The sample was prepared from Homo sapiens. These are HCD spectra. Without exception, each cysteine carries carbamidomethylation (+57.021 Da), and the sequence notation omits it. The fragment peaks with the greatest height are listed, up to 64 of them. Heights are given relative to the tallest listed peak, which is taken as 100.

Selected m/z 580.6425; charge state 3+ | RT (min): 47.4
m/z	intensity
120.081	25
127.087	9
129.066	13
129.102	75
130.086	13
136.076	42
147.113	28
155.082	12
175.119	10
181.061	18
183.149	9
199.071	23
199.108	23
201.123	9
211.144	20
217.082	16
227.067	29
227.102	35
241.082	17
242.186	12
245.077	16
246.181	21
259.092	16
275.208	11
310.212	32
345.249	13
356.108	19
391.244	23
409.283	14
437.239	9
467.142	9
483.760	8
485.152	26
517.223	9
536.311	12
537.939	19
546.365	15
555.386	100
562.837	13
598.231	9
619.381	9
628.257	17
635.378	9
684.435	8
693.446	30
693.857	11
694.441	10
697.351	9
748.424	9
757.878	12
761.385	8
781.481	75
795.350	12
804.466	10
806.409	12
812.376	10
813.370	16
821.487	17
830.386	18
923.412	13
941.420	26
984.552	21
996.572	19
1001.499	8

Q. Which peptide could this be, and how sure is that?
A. EDEELKSQPEPLVVK
ID confidence: high
Other candidates: nothing close

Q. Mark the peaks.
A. y1-H2O (129.102) | y1-NH3 (130.086) | y1 (147.113) | a2 (217.082) | b2-H2O (227.067) | b2 (245.077) | y2 (246.181) | internal PLV (310.212) | y3 (345.249) | b3-H2O (356.108) | y7^2 (391.244) | internal PLVV (409.283) | internal PEPL (437.239) | b4-H2O (485.152) | internal PEPLV (536.311) | y5 (555.386) | y10^2 (562.837) | b5-H2O (598.231) | y11^2 (619.381) | internal PEPLVV (635.378) | y6 (684.435) | y13^2 (748.424) | y7 (781.481) | b7-H2O (813.370) | b8-H2O (941.420) | y9 (996.572)

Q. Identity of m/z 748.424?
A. m/z 748.424 is assigned as y13^2, that is, the last 13 residues (EELKSQPEPLVVK), charge 2+.

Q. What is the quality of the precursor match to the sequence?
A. The m/z should be 580.6402 in theory, so the error is +3.9 ppm.